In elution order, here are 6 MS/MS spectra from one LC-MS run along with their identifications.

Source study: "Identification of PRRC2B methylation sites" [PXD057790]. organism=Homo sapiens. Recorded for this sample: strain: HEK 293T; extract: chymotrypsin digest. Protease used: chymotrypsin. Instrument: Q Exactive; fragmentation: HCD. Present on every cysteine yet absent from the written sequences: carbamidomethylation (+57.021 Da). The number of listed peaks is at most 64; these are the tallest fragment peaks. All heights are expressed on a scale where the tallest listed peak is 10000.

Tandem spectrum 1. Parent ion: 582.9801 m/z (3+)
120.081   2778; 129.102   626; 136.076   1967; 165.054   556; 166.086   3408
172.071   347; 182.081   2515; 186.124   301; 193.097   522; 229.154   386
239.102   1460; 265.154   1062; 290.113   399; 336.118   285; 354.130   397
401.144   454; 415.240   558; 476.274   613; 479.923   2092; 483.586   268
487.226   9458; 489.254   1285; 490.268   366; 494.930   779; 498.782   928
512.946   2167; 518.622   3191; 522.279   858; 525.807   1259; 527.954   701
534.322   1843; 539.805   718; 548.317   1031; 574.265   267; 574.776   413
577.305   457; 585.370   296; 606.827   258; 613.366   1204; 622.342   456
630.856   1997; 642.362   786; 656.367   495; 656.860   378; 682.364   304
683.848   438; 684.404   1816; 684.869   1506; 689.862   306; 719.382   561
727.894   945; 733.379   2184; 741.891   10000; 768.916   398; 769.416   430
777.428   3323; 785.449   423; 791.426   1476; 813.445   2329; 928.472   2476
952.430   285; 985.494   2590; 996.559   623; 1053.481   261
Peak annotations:
- immonium F, 120.081
- y1, 166.086
- internal-GN, 172.071
- y2, 265.154
- b4, 487.226
- parent-NH3(3+), 577.305
- b11(2+), 606.827
- y12-NH3(2+), 622.342
- y12(2+), 630.856
- b13(2+), 684.869
- b14-NH3(2+), 733.379
- b14(2+), 741.891
- b15(2+), 791.426
Interpretation: SQRDPSLRKSGVGNVF - 90%
Another precursor seems to contribute: LTRELAEDGY, charge 2, m/z 583.79; its peaks: y1 182.081, y2 239.102, y3 354.130, b5 613.366, b6 684.404, b7 813.445, b8 928.472, y8 952.430, b9 985.494, y9 1053.481

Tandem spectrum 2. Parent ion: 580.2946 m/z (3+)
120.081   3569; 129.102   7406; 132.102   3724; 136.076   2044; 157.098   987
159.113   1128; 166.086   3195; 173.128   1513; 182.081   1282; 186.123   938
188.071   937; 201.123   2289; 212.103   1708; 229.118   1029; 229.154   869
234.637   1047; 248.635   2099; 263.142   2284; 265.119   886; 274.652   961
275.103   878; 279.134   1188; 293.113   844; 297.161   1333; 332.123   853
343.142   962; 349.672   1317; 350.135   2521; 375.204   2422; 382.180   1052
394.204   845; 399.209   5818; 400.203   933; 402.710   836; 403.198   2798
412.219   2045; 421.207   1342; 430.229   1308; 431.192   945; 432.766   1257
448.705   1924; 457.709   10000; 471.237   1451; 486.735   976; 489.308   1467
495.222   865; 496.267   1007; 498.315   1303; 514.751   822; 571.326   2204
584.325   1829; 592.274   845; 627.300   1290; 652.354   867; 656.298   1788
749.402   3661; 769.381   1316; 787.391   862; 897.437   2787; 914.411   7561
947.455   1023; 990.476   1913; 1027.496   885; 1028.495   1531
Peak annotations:
- immonium F, 120.081
- y1, 166.086
- b4(2+), 248.635
- b5(2+), 297.161
- internal-PNM, 343.142
- y6(2+), 375.204
- b3-NH3, 382.180
- b3, 399.209
- b7(2+), 402.710
- internal-PNMK, 471.237
- b9-H2O(2+), 486.735
- internal-PPNAD, 495.222
- b4, 496.267
- internal-PNMKL, 584.325
- internal-PPPNAD, 592.274
- y5, 652.354
- y6, 749.402
- b14(2+), 787.391
- b9, 990.476
Interpretation: QRNPPPNADPNMKLF - 99%

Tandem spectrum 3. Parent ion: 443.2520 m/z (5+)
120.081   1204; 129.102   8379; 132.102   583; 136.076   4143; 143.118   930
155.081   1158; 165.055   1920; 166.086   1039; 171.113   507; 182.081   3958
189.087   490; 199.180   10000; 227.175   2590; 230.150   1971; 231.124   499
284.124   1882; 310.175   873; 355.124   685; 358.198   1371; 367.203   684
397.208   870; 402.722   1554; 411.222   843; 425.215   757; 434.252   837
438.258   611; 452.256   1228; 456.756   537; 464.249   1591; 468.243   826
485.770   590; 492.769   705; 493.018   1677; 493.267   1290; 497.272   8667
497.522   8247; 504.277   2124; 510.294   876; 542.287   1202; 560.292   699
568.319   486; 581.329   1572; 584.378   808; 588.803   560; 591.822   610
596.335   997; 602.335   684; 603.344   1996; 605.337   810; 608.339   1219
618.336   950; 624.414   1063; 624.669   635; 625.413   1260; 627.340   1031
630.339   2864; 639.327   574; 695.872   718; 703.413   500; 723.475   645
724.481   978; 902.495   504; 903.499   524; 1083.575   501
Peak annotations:
- immonium Y, 136.076
- y1, 182.081
- a2, 199.180
- b2, 227.175
- internal-PGE, 284.124
- y2, 310.175
- internal-LPGE, 397.208
- y3, 411.222
- y8(2+), 434.252
- y13(3+), 464.249
- internal-PGELA, 468.243
- y4-NH3, 493.267
- b5, 510.294
- y10(2+), 542.287
- b17(3+), 568.319
- y5, 581.329
- y11(2+), 591.822
- y12-H2O(2+), 618.336
- y12(2+), 627.340
- y18(3+), 630.339
- y13(2+), 695.872
- y10, 1083.575
Interpretation: LLPGELAKHAVSEGTKAVTKY - 99%

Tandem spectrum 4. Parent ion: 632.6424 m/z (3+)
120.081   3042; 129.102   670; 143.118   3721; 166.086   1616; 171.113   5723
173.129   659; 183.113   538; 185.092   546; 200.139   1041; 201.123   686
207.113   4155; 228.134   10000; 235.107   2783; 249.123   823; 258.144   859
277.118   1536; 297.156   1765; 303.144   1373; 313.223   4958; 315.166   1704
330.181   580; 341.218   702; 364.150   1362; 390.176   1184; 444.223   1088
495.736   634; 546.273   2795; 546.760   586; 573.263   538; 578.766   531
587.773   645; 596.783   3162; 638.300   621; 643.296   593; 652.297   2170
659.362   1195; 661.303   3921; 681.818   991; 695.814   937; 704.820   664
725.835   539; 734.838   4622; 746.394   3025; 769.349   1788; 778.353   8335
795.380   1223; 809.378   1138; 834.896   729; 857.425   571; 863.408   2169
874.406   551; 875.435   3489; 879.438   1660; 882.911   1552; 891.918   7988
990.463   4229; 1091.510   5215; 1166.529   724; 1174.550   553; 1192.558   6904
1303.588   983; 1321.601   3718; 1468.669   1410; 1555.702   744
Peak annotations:
- immonium F, 120.081
- a2, 143.118
- y1, 166.086
- b2, 171.113
- internal-LS-CO, 173.129
- internal-LS-H2O, 183.113
- a3, 200.139
- internal-LS, 201.123
- internal-SF-CO, 207.113
- b3, 228.134
- internal-SF, 235.107
- internal-FE-CO, 249.123
- internal-GLS, 258.144
- internal-FE, 277.118
- y2, 303.144
- a4, 313.223
- internal-GGLS, 315.166
- y5(2+), 330.181
- b4, 341.218
- internal-SFE, 364.150
- y3, 390.176
- y8(2+), 495.736
- y4, 546.273
- y10-H2O(2+), 587.773
- y10(2+), 596.783
- y11-H2O(2+), 652.297
- y5, 659.362
- y11(2+), 661.303
- y12-H2O(2+), 725.835
- y12(2+), 734.838
- y6, 746.394
- y13-H2O(2+), 769.349
- y13(2+), 778.353
- y14(2+), 834.896
- y7-H2O, 857.425
- y15(2+), 863.408
- y7, 875.435
- y16-H2O(2+), 882.911
- y16(2+), 891.918
- y8, 990.463
- y9, 1091.510
- y10-H2O, 1174.550
- y10, 1192.558
- y11-H2O, 1303.588
- y11, 1321.601
- y12, 1468.669
- y13, 1555.702
Interpretation: IGGLSFETTDESLRSHF - 99%

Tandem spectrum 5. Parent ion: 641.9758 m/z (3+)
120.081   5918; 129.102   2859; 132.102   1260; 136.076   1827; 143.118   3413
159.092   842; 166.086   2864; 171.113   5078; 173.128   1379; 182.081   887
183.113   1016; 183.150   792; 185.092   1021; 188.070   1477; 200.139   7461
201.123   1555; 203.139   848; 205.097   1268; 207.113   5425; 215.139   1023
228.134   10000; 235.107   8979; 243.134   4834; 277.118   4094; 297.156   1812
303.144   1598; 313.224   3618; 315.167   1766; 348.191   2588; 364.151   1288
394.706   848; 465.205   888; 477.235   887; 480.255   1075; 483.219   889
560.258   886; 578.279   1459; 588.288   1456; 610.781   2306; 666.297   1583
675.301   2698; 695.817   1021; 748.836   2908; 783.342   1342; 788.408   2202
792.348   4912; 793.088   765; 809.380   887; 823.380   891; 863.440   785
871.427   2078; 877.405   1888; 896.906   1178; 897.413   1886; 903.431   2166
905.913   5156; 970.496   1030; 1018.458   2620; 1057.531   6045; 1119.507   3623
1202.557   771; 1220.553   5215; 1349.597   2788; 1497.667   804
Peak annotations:
- immonium F, 120.081
- a2, 143.118
- y1, 166.086
- b2, 171.113
- internal-LS-CO, 173.128
- internal-LS-H2O, 183.113
- a3, 200.139
- internal-LS, 201.123
- internal-SF-CO, 207.113
- b3, 228.134
- internal-SF, 235.107
- internal-FE, 277.118
- y2, 303.144
- internal-GGLS, 315.167
- internal-LSF, 348.191
- internal-SFE, 364.151
- y6(2+), 394.706
- internal-LSFE, 477.235
- y9(2+), 560.258
- y4, 588.288
- y10(2+), 610.781
- y11-H2O(2+), 666.297
- y11(2+), 675.301
- y12(2+), 748.836
- y13-H2O(2+), 783.342
- y6, 788.408
- y13(2+), 792.348
- y15(2+), 877.405
- y16-H2O(2+), 896.906
- y16-H2O(2+)+i, 897.413
- y7, 903.431
- y16(2+), 905.913
- y8, 1018.458
- y9, 1119.507
- y10, 1220.553
- y11, 1349.597
Interpretation: IGGLSFETTDDSLREHF - 99%

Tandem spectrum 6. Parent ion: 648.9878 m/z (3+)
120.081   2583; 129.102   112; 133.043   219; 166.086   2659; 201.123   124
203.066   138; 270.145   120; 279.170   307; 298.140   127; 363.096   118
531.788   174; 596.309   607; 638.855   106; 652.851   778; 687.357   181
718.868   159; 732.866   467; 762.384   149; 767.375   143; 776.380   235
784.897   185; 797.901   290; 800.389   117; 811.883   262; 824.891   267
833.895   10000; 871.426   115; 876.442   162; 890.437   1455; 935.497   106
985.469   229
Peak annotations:
- immonium F, 120.081
- immonium C(cam), 133.043
- y1, 166.086
- internal-SI, 201.123
- internal-SD, 203.066
- y2, 279.170
- internal-CSD, 363.096
- b9(2+), 531.788
- b10(2+), 596.309
- b11(2+), 652.851
- b12(2+), 732.866
- b13-H2O(2+), 767.375
- b13(2+), 776.380
- b14-H2O(2+), 824.891
- b14(2+), 833.895
- b15(2+), 890.437
Interpretation: TSITRARFEELCSDLF - 90%